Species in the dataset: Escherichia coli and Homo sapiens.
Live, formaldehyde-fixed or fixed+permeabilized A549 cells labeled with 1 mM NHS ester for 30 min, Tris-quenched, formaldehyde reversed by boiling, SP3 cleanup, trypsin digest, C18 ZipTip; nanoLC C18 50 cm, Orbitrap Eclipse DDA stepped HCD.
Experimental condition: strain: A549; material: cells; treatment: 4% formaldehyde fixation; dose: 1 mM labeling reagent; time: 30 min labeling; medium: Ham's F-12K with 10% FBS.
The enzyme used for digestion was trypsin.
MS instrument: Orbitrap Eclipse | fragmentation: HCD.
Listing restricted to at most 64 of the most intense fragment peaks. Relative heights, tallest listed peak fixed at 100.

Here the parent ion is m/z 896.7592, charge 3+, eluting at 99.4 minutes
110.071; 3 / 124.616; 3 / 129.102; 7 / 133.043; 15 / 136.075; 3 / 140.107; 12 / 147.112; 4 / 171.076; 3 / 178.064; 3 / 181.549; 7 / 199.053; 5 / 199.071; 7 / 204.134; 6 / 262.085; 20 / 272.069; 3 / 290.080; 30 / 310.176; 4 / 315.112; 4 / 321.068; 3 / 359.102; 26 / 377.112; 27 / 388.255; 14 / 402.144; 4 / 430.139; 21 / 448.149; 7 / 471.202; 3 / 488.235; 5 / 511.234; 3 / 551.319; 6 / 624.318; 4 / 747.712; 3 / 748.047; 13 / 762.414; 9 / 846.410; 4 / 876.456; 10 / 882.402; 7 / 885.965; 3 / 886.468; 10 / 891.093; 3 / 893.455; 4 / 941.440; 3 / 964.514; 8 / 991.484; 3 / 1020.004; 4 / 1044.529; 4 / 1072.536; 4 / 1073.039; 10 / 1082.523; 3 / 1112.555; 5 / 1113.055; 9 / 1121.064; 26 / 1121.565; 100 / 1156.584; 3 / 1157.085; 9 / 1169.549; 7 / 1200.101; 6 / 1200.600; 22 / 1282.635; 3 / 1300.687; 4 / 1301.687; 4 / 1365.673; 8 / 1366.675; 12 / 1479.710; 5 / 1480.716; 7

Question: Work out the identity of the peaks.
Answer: y1-18 at 129.102 | a1 at 133.043 | Imm-Y at 136.075 | y1 at 147.112 | y2 at 204.134 | a2 at 262.085 | b2-18 at 272.069 | b2 at 290.080 | internal PGC[Carbamidomethyl] at 315.112 | b3-18 at 359.102 | b3 at 377.112 | y3 at 388.255 | b4-18 at 430.139 | b4 at 448.149 | internal PGC[Carbamidomethyl]GV at 471.202 | y4 at 551.319 | y6 at 762.414 | y7 at 876.456 | y14^2+ at 885.965 | y8 at 991.484 | y18^2+ at 1072.536 | y18^2+ iso1 at 1073.039 | y19-17^2+ at 1112.555 | y19-17^2+ iso1 at 1113.055 | y19^2+ at 1121.064 | y20^2+ at 1156.584 | y20^2+ iso1 at 1157.085 | y21^2+ at 1200.101 | y11 at 1300.687 | y11 iso1 at 1301.687

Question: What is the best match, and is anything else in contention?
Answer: C[Carbamidomethyl]ESAPGC[Carbamidomethyl]GVWQRPVIDNPNYK[Propionyl]GK
Confidence: fairly high

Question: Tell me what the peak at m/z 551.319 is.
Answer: Ion y4 is the peak at m/z 551.319: the last 4 residues (YKGK), charge 1+.

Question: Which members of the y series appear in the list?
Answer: y1, y2, y3, y4, y6, y7, y8, y11, y14, y18, y19, y20 and y21.

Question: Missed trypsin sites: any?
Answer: Zero.